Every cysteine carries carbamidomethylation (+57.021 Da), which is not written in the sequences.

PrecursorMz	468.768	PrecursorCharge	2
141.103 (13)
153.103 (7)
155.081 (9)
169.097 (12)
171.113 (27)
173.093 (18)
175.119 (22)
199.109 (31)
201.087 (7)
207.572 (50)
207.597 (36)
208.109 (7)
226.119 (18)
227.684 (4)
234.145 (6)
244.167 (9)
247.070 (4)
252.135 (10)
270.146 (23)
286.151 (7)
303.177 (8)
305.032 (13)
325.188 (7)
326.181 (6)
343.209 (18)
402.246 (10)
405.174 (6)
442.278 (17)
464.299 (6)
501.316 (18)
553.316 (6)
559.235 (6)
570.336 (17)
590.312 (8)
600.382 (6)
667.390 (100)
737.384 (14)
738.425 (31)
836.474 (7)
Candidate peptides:
1. TPAPQVPAR [99%]
Chemical formula: C41H69N13O12
Calculated monoisotopic mass: 935.5189 Da
Share of listed intensity explained: 57%
Order taken from the database: T1-P2, P7-A8
Annotated peaks: 175.119 = y1 | 343.209 = y3 | 442.278 = y4 | 570.336 = y5 | 667.390 = y6 | 738.425 = y7 | 199.109 = b2 | 270.146 = b3 | 326.181 = y3-NH3 | 553.316 = y5-NH3 | 252.135 = b3-H2O | 171.113 = a2 | 141.103 = internal PA-CO | 169.097 = internal PA | 226.119 = internal PQ | 325.188 = internal PQV

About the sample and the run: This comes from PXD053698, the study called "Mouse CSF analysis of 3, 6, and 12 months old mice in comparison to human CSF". Species in the dataset: Homo sapiens and Mus musculus. Protease for the digest: trypsin. These are HCD spectra acquired on Q Exactive.